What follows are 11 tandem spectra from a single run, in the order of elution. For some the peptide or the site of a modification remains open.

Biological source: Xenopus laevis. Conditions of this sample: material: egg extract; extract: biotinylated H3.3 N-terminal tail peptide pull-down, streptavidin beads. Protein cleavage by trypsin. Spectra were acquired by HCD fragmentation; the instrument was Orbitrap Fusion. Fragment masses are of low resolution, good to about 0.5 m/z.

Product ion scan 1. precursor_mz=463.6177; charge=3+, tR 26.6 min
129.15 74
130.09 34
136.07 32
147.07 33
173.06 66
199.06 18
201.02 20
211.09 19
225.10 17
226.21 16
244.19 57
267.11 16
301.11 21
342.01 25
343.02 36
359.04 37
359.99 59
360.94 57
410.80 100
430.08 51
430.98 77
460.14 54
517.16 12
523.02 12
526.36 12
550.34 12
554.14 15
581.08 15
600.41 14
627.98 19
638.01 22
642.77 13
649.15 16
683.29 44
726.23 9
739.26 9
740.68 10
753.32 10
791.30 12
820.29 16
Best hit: RVNAIEHVIIPK
Probability: 99%
Lower-ranked matches: n/a
Monoisotopic mass: 1387.8300 Da
Measured neutral mass: 1387.831 Da
Peak identities: 147.07 (y1); 244.19 (y2); 554.14 (b5); 683.29 (b6); 820.29 (b7); 410.80 (b7++); 460.14 (b8++); 517.16 (b9++); 526.36 (a5); 342.01 (b6++ or a3)

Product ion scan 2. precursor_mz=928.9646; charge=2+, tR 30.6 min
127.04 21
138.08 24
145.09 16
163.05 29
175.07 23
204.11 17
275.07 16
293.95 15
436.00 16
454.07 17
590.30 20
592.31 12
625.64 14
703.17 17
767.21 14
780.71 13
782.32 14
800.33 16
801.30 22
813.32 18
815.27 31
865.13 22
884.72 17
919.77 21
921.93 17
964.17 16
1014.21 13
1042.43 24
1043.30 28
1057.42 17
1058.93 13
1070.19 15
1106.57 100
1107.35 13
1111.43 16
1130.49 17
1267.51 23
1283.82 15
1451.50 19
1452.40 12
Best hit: ITARDQDLEPGAPSMGAK
Probability: 90%
Lower-ranked matches: n/a
Monoisotopic mass: 1855.9098 Da
Measured neutral mass: 1855.915 Da
Peak identities: 275.07 (y3); 590.30 (y6); 815.27 (y9); 1057.42 (y11); 800.33 (b7); 1042.43 (b9); 1267.51 (b12); 1451.50 (b14); 782.32 (b7-H2O); 919.77 (precursor-H2O++); 1452.40 (b14 M+1)

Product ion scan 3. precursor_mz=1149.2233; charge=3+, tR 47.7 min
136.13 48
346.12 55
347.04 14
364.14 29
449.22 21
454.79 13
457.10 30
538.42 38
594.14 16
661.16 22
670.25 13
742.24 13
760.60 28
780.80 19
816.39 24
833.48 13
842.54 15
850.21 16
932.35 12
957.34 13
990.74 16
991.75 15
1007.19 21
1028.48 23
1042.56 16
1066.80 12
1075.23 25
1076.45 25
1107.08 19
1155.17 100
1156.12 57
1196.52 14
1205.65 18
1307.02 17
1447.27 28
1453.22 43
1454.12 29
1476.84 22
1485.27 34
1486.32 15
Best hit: VTYIPDEM[Oxidation]ATPQAPSQQLQQQPQQQHPQGR
Probability: 90%
Lower-ranked matches: n/a
Monoisotopic mass: 3444.6481 Da
Measured neutral mass: 3444.648 Da
Peak identities: 457.10 (y4); 594.14 (y5); 850.21 (y7); 1075.23 (y9); 538.42 (y9++); 1007.19 (y17++); 1042.56 (y18++); 1155.17 (y20++); 1205.65 (y21++); 1485.27 (y26++); 990.74 (y26+++); 1028.48 (y27+++); 364.14 (b3); 1196.52 (y21-H2O++); 346.12 (b3-H2O); 449.22 (a4); 661.16 (a6); 136.13 (imm(Y))

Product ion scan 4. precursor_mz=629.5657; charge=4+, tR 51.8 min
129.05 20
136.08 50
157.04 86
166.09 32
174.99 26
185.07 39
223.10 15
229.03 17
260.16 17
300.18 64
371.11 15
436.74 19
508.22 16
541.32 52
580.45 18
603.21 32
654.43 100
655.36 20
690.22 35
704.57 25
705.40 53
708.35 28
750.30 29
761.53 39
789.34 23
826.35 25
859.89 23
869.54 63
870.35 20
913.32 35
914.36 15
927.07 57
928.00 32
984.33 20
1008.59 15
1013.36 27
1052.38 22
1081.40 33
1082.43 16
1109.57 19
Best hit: AILDSYDSELTPTEHSPQLSRR
Probability: 99%
Lower-ranked matches: n/a
Monoisotopic mass: 2514.2350 Da
Measured neutral mass: 2514.234 Da
Peak identities: 174.99 (y1); 166.09 (y2++); 654.43 (y11++); 436.74 (y11+++); 761.53 (y13++); 508.22 (y13+++); 869.54 (y15++); 927.07 (y16++); 1008.59 (y17++); 1052.38 (y18++); 185.07 (b2); 750.30 (a7); 157.04 (a2 or y1-H2O); 826.35 (y14++ or y7-NH3); 984.33 (b18-H2O++ or b18-NH3++); 1109.57 (y9 or y19++); 136.08 (imm(Y))

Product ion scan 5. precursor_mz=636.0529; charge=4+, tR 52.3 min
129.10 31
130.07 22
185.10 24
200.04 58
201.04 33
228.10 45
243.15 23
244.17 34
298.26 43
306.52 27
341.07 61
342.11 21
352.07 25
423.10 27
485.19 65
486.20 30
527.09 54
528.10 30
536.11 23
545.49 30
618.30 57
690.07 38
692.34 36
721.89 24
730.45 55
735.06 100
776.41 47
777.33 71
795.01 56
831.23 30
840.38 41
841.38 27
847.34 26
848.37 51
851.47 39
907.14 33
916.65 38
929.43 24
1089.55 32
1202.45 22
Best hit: M[Oxidation]HQNIAELEEQLEEEEAARQK
Probability: 90%
Lower-ranked matches: n/a
Monoisotopic mass: 2540.1813 Da
Protein: Myosin-9 (myh9.S, A0A1L8GGP5)
Measured neutral mass: 2540.182 Da
Peak identities: 352.07 (y6++); 831.23 (y7); 1089.55 (y9); 545.49 (y9++); 1202.45 (y10); 730.45 (y12++); 795.01 (y13++); 851.47 (y14++); 527.09 (b4); 840.38 (b7); 129.10 (y1-H2O); 847.34 (b14-NH3++ or b14-H2O++); 841.38 (b7 M+1)

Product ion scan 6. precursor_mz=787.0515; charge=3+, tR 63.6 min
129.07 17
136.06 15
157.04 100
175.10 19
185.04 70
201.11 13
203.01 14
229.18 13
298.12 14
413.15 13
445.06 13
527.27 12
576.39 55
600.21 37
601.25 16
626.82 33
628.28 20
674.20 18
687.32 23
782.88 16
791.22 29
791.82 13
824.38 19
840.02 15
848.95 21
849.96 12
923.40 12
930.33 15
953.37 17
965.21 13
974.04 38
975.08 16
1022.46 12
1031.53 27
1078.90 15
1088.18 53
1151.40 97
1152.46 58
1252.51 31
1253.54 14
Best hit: AILDSYDSELTPTEHSPQLSR
Probability: 99%
Lower-ranked matches: n/a
Monoisotopic mass: 2358.1339 Da
Measured neutral mass: 2358.133 Da
Peak identities: 175.10 (y1); 600.21 (y5); 687.32 (y6); 824.38 (y7); 953.37 (y8); 1151.40 (y10); 576.39 (y10++); 1252.51 (y11); 626.82 (y11++); 791.22 (y14++); 848.95 (y15++); 930.33 (y16++); 974.04 (y17++); 1031.53 (y18++); 1088.18 (y19++); 185.04 (b2); 298.12 (b3); 413.15 (b4); 840.02 (y15-H2O++); 1022.46 (y18-H2O++); 1078.90 (y19-H2O++); 157.04 (a2 or y1-H2O); 136.06 (imm(Y)); 601.25 (y5 M+1); 1152.46 (y10 M+1); 1253.54 (y11 M+1)

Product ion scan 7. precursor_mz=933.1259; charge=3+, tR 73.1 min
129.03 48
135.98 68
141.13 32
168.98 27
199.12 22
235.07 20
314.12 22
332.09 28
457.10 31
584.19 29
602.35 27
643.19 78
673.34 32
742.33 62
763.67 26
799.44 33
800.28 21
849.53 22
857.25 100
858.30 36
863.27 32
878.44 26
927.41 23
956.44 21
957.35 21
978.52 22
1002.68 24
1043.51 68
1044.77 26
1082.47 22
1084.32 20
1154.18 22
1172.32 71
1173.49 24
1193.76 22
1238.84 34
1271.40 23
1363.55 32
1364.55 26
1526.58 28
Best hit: ILSVSQHPDADSLYVESVDVGEANPR
Probability: 90%
Lower-ranked matches: n/a
Monoisotopic mass: 2796.3566 Da
Measured neutral mass: 2796.356 Da
Peak identities: 457.10 (y4); 643.19 (y6); 742.33 (y7); 857.25 (y8); 956.44 (y9); 1043.51 (y10); 1172.32 (y11); 1271.40 (y12); 314.12 (b3); 1363.55 (b13); 1526.58 (b14); 763.67 (b14++); 673.34 (b13-H2O++); 199.12 (a2); 135.98 (imm(Y)); 858.30 (y8 M+1); 1173.49 (y11 M+1); 1364.55 (b13 M+1)

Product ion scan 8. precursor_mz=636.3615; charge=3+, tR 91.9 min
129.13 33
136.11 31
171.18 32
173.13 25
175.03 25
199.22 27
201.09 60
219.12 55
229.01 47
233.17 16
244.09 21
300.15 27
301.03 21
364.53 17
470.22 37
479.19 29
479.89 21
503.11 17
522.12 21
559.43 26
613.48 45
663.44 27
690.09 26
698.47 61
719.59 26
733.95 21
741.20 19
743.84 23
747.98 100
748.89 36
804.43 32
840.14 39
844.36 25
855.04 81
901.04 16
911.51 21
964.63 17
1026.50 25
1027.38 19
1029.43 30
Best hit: DLALGLVPGDRLVEINGR
Probability: 90%
Lower-ranked matches: n/a
Monoisotopic mass: 1906.0636 Da
Measured neutral mass: 1906.063 Da
Peak identities: 175.03 (y1); 613.48 (y11++); 719.59 (y13++); 747.98 (y14++); 804.43 (y15++); 840.14 (y16++); 229.01 (b2); 300.15 (b3); 470.22 (b5); 201.09 (a2)

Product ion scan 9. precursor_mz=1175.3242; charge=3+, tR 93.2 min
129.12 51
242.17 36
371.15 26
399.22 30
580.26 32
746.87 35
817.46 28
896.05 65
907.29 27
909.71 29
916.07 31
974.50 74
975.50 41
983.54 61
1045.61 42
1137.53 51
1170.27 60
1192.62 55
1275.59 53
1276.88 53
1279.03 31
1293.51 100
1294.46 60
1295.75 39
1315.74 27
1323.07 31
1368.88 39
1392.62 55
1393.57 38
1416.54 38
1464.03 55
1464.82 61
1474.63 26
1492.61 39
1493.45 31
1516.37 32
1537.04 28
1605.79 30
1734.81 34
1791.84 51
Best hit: IGGIGTVPVGRVETGVLKPGMIVTFAPSNVTTEVK
Probability: 90%
Lower-ranked matches: n/a
Monoisotopic mass: 3522.9484 Da
Measured neutral mass: 3522.951 Da
Peak identities: 974.50 (y9); 1045.61 (y10); 1192.62 (y11); 1293.51 (y12); 1392.62 (y13); 896.05 (y17++); 1464.03 (y28++); 1137.53 (y34+++); 1492.61 (b16); 746.87 (b16++); 1605.79 (b17); 916.07 (b19++); 1275.59 (b26++); 983.54 (b30+++); 129.12 (y1-H2O); 580.26 (b7-H2O); 907.29 (b19-H2O++ or b19-NH3++); 1315.74 (b27-NH3++ or b27-H2O++); 1474.63 (b30++ or b16-H2O); 975.50 (y9 M+1); 1294.46 (y12 M+1); 1393.57 (y13 M+1); 1493.45 (b16 M+1)

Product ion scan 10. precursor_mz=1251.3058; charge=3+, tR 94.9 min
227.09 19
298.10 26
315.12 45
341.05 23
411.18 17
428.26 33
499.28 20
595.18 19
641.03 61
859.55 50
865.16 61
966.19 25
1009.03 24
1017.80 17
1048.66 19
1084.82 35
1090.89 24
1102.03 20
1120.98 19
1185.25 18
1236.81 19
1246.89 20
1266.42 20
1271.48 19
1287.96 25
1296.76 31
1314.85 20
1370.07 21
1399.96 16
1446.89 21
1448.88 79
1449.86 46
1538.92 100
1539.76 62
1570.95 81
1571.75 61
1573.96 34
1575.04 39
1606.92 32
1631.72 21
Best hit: NSLLLAPM[Oxidation]PTASTAQILGNNESIEPYTSNIYTRR
Probability: 60%
Lower-ranked matches: something else (confidence 40%)
Measured neutral mass: 3750.896 Da
Peak identities: 595.18 (y4); 865.16 (y14++); 1448.88 (y26++); 966.19 (y26+++); 1570.95 (y28++); 315.12 (b3); 428.26 (b4); 411.18 (b4-NH3); 298.10 (b3-NH3 or y4++); 1120.98 (y19++ or b22++); 1399.96 (y25++ or y11)

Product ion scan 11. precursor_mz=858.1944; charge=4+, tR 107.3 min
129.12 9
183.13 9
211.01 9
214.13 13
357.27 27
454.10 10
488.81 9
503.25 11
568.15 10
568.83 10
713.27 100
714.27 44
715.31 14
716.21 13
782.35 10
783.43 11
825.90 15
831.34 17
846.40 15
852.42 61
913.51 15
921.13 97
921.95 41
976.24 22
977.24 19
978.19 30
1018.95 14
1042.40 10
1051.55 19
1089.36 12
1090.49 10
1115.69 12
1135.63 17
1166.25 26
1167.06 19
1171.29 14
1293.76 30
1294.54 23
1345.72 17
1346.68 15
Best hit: RELLM[Oxidation]GIFEMGWEKPSPIQEESIPIALSGR
Probability: 80%
Lower-ranked matches: RELLMGIFEM[Oxidation]GWEKPSPIQEESIPIALSGR (confidence 10%)
Measured neutral mass: 3428.748 Da
Peak identities under the best match: 503.25 (y5); 713.27 (y7); 357.27 (y7++); 913.51 (y9); 1042.40 (y10); 1171.29 (y11); 488.81 (b8++); 214.13 (y2-H2O); 129.12 (a1); 976.24 (b8 or y18++); 1293.76 (b22-H2O++ or b11); 714.27 (y7 M+1)